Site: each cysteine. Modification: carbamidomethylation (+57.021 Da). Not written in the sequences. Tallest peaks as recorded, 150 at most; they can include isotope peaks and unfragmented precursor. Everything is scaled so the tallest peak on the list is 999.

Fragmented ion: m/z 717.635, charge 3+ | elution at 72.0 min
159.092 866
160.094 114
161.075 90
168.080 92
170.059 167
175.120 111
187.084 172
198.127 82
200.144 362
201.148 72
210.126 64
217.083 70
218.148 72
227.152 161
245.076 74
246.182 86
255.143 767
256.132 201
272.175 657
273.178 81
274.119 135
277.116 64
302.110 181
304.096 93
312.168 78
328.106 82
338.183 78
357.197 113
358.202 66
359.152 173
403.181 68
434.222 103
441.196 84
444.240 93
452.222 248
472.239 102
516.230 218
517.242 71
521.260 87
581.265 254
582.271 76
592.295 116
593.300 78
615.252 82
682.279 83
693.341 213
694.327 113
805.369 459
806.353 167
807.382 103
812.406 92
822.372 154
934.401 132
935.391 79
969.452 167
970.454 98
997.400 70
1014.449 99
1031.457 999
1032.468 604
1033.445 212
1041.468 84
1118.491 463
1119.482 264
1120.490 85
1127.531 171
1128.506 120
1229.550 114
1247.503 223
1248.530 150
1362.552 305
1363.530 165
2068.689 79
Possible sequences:
#1 WLGMDWDESPESHENYR	confident, 99%
Modified residues: none
Monoisotopic mass: 2149.8800 Da
Order not shown by the fragments: W1-G3, M4-W6, D7-E8, S12-H13
Peaks accounted for:
- 159.092: W immonium
- 160.094: W immonium isotope
- 175.120: y1
- 217.083: internal ES
- 245.076: internal DE
- 272.175: a2
- 273.178: a2 isotope
- 304.096: internal GMD
- 338.183: y2
- 357.197: b3
- 403.181: y6 2+
- 452.222: y3
- 516.230: y8 2+
- 581.265: y4
- 582.271: y4 isotope
- 615.252: y10-H2O 2+
- 805.369: y6
- 934.401: y7
- 1031.457: y8
- 1032.468: y8 isotope
- 1118.491: y9
- 1362.552: y11
Looks chimeric with: KVEKPDDLVSAFETASSEAK (3+), giving y2 218.148, y4 434.222, y5 521.260, y6 592.295, y7 693.341, y9 969.452

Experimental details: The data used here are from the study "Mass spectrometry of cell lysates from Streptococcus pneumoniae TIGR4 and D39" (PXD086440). Species in the dataset: Streptococcus pneumoniae TIGR4 and Streptococcus pneumoniae D39. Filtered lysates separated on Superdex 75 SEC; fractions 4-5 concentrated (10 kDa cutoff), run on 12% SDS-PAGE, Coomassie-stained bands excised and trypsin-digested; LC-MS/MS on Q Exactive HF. Sample details: strain: D39; genotype: wild type; material: cell lysate; extract: size-exclusion fractions 4-5, >10 kDa, SDS-PAGE band. enzyme=trypsin. MS/MS acquired on Q Exactive HF.